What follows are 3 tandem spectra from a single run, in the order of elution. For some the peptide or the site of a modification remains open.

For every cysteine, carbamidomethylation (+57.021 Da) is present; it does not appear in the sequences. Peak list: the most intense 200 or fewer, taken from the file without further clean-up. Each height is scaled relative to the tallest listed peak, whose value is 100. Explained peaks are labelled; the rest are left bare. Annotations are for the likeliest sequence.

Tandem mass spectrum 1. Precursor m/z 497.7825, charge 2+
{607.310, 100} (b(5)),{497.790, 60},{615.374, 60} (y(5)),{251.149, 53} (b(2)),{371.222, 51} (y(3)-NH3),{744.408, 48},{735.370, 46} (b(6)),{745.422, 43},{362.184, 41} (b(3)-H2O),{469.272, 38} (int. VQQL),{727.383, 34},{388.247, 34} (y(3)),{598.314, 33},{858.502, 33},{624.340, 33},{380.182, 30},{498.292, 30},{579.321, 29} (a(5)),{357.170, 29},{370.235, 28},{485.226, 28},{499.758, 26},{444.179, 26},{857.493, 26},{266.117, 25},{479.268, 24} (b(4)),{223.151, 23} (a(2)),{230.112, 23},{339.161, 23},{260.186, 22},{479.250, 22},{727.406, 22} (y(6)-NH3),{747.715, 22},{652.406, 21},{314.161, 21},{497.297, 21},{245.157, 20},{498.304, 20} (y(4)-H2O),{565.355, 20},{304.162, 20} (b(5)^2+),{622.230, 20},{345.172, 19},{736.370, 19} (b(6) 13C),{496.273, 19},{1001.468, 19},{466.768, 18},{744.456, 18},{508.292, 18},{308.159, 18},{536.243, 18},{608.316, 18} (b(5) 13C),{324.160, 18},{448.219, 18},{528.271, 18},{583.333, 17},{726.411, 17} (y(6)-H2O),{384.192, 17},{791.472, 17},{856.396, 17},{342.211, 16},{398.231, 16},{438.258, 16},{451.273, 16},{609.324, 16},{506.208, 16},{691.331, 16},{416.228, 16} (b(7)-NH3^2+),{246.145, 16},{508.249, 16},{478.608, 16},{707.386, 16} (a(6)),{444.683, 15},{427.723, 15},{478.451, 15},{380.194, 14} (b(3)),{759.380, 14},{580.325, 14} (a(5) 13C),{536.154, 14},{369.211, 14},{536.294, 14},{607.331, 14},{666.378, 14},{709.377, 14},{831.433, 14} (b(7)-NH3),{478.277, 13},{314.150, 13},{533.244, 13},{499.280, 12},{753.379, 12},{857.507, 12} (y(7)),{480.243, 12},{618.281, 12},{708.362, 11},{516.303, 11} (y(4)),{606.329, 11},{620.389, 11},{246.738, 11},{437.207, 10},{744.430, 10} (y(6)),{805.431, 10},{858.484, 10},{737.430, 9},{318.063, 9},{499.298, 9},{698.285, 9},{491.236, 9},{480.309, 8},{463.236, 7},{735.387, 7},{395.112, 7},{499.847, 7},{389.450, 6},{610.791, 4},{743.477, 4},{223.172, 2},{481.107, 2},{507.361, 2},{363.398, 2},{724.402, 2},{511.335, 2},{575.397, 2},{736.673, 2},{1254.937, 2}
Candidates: {"HLEVQQLK": "uncertain, 50%", "HIEVQQLK": "uncertain, 50%"}
The sequence fits with Ile and with Leu.

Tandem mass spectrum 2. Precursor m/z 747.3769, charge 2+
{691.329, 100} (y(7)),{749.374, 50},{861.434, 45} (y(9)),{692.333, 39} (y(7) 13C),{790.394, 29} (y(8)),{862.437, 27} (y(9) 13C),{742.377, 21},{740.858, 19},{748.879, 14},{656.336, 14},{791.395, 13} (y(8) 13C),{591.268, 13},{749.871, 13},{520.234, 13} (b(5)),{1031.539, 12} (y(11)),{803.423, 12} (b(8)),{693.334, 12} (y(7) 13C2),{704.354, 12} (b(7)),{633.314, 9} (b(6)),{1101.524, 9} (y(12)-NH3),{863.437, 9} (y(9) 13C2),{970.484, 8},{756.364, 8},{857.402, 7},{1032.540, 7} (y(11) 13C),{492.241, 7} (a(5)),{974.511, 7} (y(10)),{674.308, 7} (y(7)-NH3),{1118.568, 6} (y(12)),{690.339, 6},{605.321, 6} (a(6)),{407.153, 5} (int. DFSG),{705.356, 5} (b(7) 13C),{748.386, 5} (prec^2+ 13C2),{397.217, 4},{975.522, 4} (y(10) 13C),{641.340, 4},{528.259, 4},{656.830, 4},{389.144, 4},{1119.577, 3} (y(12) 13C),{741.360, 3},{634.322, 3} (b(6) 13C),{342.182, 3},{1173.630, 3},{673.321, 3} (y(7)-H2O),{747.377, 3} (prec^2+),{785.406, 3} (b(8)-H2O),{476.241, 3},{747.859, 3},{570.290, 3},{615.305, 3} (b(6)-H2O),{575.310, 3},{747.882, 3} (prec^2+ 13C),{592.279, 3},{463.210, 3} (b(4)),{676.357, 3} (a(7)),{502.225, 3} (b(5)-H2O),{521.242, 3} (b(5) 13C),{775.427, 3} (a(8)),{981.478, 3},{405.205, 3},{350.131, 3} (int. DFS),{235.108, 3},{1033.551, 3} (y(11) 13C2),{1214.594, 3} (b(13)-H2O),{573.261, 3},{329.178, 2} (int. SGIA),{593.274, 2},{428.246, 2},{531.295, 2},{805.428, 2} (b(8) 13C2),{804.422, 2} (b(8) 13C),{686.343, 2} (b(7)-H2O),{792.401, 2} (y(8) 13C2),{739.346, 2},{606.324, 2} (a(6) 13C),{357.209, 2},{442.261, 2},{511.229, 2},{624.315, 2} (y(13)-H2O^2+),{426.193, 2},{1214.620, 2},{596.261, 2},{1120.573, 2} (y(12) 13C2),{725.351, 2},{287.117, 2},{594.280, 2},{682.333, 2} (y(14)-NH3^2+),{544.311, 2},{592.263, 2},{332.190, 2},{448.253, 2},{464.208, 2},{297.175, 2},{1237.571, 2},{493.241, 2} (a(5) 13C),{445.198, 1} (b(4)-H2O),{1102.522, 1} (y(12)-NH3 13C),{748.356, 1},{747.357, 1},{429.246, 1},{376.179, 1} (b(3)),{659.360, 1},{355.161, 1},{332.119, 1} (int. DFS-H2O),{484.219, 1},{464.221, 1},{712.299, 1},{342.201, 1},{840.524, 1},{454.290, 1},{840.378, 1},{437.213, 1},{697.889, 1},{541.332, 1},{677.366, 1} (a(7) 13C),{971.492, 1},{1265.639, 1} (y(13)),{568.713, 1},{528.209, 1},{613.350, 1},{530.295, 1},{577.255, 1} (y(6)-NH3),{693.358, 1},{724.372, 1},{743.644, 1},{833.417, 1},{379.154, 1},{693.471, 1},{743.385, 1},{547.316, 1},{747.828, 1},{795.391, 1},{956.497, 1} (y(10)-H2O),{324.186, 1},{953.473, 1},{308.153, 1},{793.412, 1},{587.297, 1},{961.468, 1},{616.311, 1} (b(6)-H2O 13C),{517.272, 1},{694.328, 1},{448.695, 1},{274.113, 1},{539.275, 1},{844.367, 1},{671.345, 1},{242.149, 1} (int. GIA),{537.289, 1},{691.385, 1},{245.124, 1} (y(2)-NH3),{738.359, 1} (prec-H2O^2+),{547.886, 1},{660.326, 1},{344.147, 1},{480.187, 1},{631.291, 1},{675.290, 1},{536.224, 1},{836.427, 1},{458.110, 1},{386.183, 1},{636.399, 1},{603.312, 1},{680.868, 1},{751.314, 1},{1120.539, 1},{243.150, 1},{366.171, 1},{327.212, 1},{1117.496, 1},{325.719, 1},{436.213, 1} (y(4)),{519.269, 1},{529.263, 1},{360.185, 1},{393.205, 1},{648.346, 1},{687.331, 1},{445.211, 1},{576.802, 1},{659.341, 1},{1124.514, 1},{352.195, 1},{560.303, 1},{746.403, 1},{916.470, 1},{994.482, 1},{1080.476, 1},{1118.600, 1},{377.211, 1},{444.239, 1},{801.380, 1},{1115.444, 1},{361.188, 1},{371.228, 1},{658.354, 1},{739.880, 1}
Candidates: {"IDFSGIAVPGTSSSR": "secure, 99%"}
Elemental formula: C64H104N18O23
Mass error: -8.6 ppm

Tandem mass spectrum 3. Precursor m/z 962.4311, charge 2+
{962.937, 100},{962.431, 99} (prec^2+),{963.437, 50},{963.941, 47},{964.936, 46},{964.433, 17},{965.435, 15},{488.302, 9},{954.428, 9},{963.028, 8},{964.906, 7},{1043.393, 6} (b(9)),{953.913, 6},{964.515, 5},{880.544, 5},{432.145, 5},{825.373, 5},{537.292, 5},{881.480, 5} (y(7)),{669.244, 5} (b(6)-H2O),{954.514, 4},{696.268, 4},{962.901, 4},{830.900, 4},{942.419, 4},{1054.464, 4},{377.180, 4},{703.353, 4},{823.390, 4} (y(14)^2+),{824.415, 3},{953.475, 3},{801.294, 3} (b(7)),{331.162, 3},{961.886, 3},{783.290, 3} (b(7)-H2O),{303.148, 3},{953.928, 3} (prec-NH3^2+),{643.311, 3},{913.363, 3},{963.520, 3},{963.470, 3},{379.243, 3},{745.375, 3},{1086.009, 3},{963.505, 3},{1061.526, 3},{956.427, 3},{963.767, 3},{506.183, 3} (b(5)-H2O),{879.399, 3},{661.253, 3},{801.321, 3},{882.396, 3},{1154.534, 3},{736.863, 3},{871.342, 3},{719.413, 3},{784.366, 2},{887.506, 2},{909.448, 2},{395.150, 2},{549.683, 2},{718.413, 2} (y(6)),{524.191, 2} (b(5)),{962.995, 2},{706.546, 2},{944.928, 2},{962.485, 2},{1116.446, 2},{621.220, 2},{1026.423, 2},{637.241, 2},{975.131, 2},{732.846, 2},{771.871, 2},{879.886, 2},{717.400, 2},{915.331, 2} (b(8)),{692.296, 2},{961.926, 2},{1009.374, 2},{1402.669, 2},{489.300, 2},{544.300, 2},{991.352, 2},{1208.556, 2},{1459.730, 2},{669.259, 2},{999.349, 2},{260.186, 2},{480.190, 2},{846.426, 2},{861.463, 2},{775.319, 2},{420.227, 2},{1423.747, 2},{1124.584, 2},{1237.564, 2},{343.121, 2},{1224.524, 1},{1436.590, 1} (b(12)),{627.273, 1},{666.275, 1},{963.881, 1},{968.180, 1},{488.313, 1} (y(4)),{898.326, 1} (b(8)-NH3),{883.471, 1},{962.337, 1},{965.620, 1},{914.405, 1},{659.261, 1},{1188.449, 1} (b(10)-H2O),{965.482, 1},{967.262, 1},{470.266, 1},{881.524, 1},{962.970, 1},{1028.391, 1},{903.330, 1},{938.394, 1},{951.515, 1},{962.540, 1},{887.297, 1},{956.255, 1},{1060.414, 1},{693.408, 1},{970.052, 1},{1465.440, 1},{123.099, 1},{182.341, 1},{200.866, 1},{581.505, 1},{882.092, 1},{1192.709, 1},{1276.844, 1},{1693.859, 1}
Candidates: {"YN[Deamidated]SGTYNNQYMVLDLK": "favoured, 75%"}

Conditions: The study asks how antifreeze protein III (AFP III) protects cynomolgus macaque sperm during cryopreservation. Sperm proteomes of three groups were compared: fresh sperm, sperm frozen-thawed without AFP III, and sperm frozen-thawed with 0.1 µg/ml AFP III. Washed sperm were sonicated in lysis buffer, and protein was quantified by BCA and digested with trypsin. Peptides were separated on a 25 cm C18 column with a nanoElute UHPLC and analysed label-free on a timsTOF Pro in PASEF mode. The protease here was trypsin. MS/MS acquired on timsTOF Pro.